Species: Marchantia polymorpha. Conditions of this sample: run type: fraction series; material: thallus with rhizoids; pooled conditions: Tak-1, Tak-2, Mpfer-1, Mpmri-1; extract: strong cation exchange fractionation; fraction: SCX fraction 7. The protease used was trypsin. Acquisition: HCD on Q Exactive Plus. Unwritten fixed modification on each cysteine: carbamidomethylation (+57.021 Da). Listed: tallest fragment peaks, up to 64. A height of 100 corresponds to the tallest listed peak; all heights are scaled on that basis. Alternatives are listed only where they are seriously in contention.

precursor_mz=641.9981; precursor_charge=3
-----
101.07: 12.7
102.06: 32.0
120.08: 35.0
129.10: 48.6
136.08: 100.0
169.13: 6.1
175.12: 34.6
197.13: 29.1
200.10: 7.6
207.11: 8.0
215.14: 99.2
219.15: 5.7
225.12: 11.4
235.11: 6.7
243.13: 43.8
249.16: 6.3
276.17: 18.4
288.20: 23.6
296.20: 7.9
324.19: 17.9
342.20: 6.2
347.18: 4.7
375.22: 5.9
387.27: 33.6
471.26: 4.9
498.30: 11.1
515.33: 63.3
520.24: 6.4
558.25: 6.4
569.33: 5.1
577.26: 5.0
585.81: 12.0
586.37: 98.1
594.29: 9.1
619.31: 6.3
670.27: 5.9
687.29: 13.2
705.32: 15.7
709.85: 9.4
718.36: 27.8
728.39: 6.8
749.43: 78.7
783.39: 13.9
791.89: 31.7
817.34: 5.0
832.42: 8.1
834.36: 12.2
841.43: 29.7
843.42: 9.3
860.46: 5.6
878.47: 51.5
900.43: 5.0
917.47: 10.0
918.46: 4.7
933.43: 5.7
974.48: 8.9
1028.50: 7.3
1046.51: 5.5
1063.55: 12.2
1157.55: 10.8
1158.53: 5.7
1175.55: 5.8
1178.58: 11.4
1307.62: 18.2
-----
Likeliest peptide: ELVFKEDGQEYAQVLR
ID confidence: high
PTMs: none | Monoisotopic mass: 1922.9738 Da | Bond coverage: 14 of 15
Assignments: 101.07 (immonium Q), 102.06 (a1), 120.08 (immonium F), 136.08 (immonium Y), 175.12 (y1), 200.10 (int. AQ), 207.11 (int. YA-28), 215.14 (a2), 225.12 (b2-18), 235.11 (int. YA), 243.13 (b2), 276.17 (int. FK), 288.20 (y2), 324.19 (b3-18), 342.20 (b3), 375.22 (y6^2), 387.27 (y3), 471.26 (b4-18), 498.30 (y4-17), 515.33 (y4), 520.24 (int. FKED), 569.33 (y5-17), 586.37 (y5), 709.85 (y12-17^2), 718.36 (y12^2), 728.39 (b6-18), 749.43 (y6), 783.39 (y13-17^2), 791.89 (y13^2), 832.42 (y14-18^2), 841.43 (y14^2), 843.42 (b7-18), 860.46 (y7-18), 878.47 (y7), 918.46 (b8), 1028.50 (b9-18), 1046.51 (b9), 1063.55 (y9), 1157.55 (b10-18), 1158.53 (b10-17), 1175.55 (b10), 1178.58 (y10), 1307.62 (y11)